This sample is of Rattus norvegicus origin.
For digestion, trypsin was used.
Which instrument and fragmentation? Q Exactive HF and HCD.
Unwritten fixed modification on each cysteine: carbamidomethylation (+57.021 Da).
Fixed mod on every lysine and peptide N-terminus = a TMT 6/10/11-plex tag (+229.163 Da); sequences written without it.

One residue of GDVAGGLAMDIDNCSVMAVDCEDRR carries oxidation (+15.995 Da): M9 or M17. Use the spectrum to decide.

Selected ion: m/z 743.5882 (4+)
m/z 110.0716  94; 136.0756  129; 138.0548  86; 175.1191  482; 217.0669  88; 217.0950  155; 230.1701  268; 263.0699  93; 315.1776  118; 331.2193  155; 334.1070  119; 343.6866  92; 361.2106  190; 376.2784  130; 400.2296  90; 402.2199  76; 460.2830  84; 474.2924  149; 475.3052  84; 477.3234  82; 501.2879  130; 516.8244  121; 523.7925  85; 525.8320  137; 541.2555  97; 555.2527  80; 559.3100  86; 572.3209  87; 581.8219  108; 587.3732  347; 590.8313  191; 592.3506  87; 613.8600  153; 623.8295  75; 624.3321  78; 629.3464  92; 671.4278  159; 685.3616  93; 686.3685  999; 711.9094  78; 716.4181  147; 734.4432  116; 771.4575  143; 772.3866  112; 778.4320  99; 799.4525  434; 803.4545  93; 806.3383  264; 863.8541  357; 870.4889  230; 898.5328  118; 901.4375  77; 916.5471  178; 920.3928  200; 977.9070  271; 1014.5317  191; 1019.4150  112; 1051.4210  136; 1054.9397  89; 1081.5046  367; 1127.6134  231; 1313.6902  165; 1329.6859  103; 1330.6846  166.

Supporting ion data: y13^2+ at 806.3383, y14^2+ at 863.8541 and y16^2+ at 977.9070. Fit: M9, not M17. It is on M9, making the peptide GDVAGGLAM[+15.9949]DIDNCSVMAVDCEDRR.

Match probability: 99%
Peak assignments: 175.1191 -> y1 | 331.2193 -> y2 | 806.3383 -> y13^2+ | 863.8541 -> y14^2+ | 920.3928 -> y15^2+ | 977.9070 -> y16^2+ | 1051.4210 -> y17^2+ | 402.2199 -> b2 | 501.2879 -> b3 | 572.3209 -> b4 | 629.3464 -> b5 | 686.3685 -> b6 | 799.4525 -> b7 | 870.4889 -> b8 | 771.4575 -> a7 | 334.1070 -> internal-AM[+15.9949]D | 230.1701 -> whole tag
Likely interfering peptide: MILESIPNADR/2 at m/z 744.41, with 474.2924 -> b2 | 685.3616 -> y6 | 716.4181 -> b4 | 803.4545 -> b5 | 901.4375 -> y8 | 1127.6134 -> y10 | 1313.6902 -> b10